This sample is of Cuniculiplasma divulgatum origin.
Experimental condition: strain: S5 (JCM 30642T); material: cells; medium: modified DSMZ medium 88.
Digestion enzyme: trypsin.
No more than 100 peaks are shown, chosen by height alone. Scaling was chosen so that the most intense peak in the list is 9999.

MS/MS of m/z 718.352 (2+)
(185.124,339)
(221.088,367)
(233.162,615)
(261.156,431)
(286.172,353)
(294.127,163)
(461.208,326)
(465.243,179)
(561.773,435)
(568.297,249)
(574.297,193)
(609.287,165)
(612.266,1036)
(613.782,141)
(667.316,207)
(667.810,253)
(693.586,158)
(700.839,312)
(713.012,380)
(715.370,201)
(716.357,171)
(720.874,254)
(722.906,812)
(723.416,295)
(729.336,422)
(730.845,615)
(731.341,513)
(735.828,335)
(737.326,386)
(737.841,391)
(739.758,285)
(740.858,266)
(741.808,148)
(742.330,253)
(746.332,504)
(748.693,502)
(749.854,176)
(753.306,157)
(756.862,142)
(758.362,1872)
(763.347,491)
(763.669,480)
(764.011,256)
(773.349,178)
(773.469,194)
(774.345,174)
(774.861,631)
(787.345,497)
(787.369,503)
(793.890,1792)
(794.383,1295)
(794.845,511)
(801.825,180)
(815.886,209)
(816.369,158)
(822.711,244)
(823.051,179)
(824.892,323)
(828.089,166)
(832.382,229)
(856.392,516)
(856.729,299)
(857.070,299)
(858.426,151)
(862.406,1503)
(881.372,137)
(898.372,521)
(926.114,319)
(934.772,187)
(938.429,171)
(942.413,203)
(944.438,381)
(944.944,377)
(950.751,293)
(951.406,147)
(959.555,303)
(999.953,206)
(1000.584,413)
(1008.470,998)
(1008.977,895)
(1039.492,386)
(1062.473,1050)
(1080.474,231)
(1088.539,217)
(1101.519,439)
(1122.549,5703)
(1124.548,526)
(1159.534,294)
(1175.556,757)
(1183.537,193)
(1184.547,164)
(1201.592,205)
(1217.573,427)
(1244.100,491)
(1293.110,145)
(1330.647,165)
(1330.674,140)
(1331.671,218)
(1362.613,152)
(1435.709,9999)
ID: LFIETEELGNDR (fairly high)
Molecular formula: C62H98N16O23 | Explained intensity: 28% | Protein: Phospholipase D/transphosphatidylase (CPM_0031, A0A1N5S0X3) | Neutral mass: 1434.689 Da
What each peak is:
precursor 1435.709
b7 862.406
y9 1062.473
y10 1175.556
a2 233.162
b2 261.156
y4 461.208
y7 832.382
b6-18 715.370
y5 574.297